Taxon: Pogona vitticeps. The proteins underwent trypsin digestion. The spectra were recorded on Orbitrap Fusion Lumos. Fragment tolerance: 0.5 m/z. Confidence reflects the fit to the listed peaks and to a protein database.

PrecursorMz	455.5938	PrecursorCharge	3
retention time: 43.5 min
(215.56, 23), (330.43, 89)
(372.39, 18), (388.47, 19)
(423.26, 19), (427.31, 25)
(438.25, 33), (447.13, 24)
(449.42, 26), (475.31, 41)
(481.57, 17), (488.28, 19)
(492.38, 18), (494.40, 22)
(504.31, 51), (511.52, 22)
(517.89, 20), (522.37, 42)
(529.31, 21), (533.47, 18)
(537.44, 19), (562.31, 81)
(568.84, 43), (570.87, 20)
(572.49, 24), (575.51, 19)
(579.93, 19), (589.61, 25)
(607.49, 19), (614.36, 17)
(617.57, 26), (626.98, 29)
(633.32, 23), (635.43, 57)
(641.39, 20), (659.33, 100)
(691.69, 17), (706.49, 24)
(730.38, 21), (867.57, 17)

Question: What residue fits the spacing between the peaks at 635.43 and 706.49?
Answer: Difference 71.06, in line with alanine (A) (residue mass 71.04).

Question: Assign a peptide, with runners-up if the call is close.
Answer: AHLTVLAPSSVNR (high, 99%)

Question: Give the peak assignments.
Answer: 659.33 y6 | 330.43 y6++ | 562.31 y5 | 635.43 b6 | 504.31 b5-H2O | 522.37 b5 or y10++ | 475.31 y4 | 706.49 b7 | 494.40 a5 | 730.38 y7 | 641.39 y6-H2O | 423.26 b4

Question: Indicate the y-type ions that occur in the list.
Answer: y4, y5, y6 and y7.

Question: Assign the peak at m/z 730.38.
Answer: The ion y7 gives the peak at m/z 730.38; it corresponds to the last 7 residues (APSSVNR), charge 1+.